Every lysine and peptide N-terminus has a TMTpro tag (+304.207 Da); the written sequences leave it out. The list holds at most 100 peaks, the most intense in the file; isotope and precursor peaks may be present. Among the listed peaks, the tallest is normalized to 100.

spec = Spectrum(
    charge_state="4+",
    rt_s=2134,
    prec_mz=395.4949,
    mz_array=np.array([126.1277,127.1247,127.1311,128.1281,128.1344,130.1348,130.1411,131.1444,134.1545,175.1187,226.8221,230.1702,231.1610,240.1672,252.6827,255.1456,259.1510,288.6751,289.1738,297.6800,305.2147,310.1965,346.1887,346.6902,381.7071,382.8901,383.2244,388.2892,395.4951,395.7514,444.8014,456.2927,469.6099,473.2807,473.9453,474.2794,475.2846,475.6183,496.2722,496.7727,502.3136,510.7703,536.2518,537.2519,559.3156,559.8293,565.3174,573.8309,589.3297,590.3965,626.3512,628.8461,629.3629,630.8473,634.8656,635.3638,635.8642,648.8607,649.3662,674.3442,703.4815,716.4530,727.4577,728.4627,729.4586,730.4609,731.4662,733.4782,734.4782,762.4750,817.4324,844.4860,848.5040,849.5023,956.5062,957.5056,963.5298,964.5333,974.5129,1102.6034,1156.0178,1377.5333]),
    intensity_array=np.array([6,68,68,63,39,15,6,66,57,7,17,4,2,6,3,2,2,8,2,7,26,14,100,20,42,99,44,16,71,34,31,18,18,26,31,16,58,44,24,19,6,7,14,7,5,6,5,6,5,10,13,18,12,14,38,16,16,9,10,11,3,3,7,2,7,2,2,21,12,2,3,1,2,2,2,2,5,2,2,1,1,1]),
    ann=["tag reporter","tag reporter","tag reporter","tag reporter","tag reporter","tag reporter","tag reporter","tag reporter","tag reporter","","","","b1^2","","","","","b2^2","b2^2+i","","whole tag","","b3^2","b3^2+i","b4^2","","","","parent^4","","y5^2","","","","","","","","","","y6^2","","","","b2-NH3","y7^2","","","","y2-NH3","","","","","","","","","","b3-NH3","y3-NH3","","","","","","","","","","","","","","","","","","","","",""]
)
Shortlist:
#1 RDDAPLRK (confidence 98%)
Modified residues: only the fixed ones | Formula: C56[13C]14H121N17[15N]4O19 | Precursor error: +0.4 ppm | Matched intensity: 48% | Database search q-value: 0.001 | Neutral mass: 1577.950 Da | Order taken from the database: P5-K8

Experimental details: The peptides come from proteins digested with trypsin. Data were collected on Orbitrap Fusion Lumos.